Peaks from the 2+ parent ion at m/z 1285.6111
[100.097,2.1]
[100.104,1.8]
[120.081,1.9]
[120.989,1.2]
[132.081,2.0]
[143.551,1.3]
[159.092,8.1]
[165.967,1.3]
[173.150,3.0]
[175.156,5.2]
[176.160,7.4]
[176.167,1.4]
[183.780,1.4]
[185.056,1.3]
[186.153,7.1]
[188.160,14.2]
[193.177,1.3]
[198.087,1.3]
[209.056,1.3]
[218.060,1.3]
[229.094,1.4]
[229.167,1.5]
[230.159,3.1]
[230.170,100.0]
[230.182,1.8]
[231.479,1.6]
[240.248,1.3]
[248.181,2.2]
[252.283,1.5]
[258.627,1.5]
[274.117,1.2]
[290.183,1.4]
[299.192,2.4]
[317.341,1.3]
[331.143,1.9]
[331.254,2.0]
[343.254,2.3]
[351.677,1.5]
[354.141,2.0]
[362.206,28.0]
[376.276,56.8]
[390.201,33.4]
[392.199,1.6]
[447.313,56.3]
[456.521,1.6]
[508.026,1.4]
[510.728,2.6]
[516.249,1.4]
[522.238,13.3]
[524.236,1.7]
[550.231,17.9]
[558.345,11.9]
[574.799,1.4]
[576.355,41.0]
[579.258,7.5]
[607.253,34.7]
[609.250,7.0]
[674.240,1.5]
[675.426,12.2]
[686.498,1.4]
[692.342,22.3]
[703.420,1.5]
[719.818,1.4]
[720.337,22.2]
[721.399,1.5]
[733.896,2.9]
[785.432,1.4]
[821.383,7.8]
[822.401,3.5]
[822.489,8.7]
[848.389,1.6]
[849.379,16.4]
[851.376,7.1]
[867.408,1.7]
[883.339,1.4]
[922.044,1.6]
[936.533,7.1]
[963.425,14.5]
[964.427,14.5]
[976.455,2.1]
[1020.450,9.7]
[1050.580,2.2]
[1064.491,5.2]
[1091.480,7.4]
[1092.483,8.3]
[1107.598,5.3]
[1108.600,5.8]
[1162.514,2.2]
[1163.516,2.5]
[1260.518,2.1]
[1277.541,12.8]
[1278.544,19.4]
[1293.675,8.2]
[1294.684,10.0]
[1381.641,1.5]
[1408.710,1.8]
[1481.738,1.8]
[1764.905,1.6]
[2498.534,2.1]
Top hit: (tmt)-C(cam)C(cam)GLENGAADWGNNFVEAK(tmt) (99%)
Mods: a TMT 6/10/11-plex tag on the N-terminus, carbamidomethylation on C1, carbamidomethylation on C2 and a TMT 6/10/11-plex tag on K19
Elemental formula: C104[13C]8H170N28[15N]2O35S2
Calculated mass: 2569.2095 Da
Precursor error: -0.7 ppm
Explained intensity: 82%
Bonds covered: 18 of 18
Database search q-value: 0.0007
Protein: Tetraspanin-8 (Tspan8, Q8R3G9)
Residues: 151-169
Residues whose order the peaks leave open: none
Peak assignments: 120.08 -> F immonium, 159.09 -> W immonium, 218.06 -> int. C(cam)G, 229.09 -> int. NN, 230.17 -> cleaved tag, 331.14 -> int. C(cam)GL, 362.21 -> a(1), 376.28 -> y(1), 390.20 -> b(1), 447.31 -> y(2), 522.24 -> a(2), 550.23 -> b(2), 558.35 -> y(3)-H2O, 576.36 -> y(3), 579.26 -> a(3), 607.25 -> b(3), 675.43 -> y(4), 692.34 -> a(4), 720.34 -> b(4), 821.38 -> a(5), 822.49 -> y(5), 849.38 -> b(5), 936.53 -> y(6), 963.43 -> b(6), 964.43 -> b(6) isotope, 1020.45 -> b(7), 1050.58 -> y(7), 1091.48 -> b(8), 1092.48 -> b(8) isotope, 1107.60 -> y(8), 1108.60 -> y(8) isotope, 1162.51 -> b(9), 1163.52 -> b(9) isotope, 1260.52 -> b(10)-NH3, 1277.54 -> b(10), 1278.54 -> b(10) isotope, 1293.68 -> y(9), 1294.68 -> y(9) isotope, 1408.71 -> y(10)

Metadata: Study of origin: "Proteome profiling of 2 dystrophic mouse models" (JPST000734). The origin of the sample is Mus musculus. Muscle cryosections lysed in SDS, filter-aided digestion with trypsin, TMT10plex labelling, IPG-IEF pH 3.7-4.9 peptide fractionation; nanoLC C18 with DMSO/formic acid gradient, Q Exactive data-dependent top-5 HCD. Recorded for this sample: strain: C57BL/6 background; material: tibialis anterior muscle; health: mixed: healthy and Duchenne muscular dystrophy models; time: 16 weeks of age; multiplexed genotypes: wild type, mdx, mdx52 (3 mice each); fraction: IEF fraction 25. The peptides result from digestion with trypsin. Acquired on Q Exactive with HCD.